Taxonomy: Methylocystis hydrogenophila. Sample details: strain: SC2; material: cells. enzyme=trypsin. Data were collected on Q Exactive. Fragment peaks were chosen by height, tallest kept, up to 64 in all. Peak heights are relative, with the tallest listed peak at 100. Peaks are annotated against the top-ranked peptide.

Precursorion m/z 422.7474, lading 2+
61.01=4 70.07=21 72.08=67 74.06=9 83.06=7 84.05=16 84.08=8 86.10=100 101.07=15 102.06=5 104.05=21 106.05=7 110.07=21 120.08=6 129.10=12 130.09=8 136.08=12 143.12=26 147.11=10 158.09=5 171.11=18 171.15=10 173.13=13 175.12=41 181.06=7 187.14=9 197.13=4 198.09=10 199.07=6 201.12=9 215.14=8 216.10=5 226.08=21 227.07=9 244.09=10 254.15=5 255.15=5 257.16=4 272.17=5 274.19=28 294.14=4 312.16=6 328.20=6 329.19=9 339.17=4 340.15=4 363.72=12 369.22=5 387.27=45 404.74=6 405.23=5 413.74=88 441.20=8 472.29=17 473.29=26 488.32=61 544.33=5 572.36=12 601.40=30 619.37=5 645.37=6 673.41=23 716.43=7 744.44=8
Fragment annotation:
175.12 y1
274.19 y2
387.27 y3
488.32 y4
601.40 y5
716.43 y6
244.09 b2
158.09 y1-NH3
257.16 y2-NH3
226.08 b2-H2O
227.07 b2-NH3
339.17 b3-H2O
340.15 b3-NH3
441.20 b4-NH3
101.07 a1
216.10 a2
413.74 parent-H2O(2+)
187.14 int. LT-CO
197.13 int. LT-H2O
215.14 int. LT
72.08 imm V
74.06 imm T
84.05 imm Q-NH3
86.10 imm L/I
Shortlist:
  QDLTLVR	99%
Modified residues: none
Calculated monoisotopic mass: 843.4814 Da
Error: -1.4 ppm
Explained intensity: 59%
Bonds covered: 6 of 6
Protein: Large ribosomal subunit protein bL21 (rplU, A0ABX6EJL6)
Neutral mass: 843.480 Da
Order not shown by the fragments: none